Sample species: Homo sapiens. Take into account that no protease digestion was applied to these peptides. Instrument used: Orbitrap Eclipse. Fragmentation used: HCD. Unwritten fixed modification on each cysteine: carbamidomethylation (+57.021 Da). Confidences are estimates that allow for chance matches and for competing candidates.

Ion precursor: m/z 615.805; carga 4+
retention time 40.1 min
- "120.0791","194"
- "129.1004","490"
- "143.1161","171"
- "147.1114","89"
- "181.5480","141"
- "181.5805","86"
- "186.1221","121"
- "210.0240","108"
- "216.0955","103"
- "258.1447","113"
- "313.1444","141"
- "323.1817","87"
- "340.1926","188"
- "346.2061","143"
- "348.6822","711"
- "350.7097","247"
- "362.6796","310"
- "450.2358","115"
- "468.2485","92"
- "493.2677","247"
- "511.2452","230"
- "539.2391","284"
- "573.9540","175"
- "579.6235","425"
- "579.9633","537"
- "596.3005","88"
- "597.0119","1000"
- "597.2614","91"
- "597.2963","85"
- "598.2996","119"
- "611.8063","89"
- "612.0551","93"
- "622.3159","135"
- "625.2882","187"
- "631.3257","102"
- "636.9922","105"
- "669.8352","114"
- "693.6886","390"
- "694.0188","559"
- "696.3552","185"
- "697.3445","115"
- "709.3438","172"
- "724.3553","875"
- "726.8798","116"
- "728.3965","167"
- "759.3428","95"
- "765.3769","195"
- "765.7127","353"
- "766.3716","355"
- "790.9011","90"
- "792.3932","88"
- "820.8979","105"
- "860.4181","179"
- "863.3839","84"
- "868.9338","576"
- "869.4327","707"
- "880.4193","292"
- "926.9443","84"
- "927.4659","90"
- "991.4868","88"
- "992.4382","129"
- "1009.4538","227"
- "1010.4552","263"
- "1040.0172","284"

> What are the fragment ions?
147.1114 y1 +K
346.2061 y3 +AQ
493.2677 y4 +F
622.3159 y5 +E
709.3438 y6 +S
766.3716 y7 +G
880.4193 y8 +N
1009.4538 y9 +E
868.9338 y16++
579.6235 y16+++
696.3552 y20+++
186.1221 b2 +GK
511.2452 b5 +GMH
625.2882 b7 +GG
313.1444 b7++
724.3553 b8 +V
362.6796 b8++
596.3005 b13++
669.8352 b14++ +F
790.9011 b16++ +IE
129.1004 y1-H2O
258.1447 y2-NH3
863.3839 y8-NH3
992.4382 y9-NH3
860.4181 b10-H2O
120.0791 Imm-F
579.9633 y16+++ isotope
869.4327 y16++ isotope
1010.4552 y9 isotope

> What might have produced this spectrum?
GKGMHGGVPGGKQFIENGSEFAQK
Estimated probability: 99%

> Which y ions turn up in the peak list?
y1, y3, y4, y5, y6, y7, y8, y9, y16 and y20.

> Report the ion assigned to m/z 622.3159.
m/z 622.3159 is y5: the last 5 residues (EFAQK), charge 1+.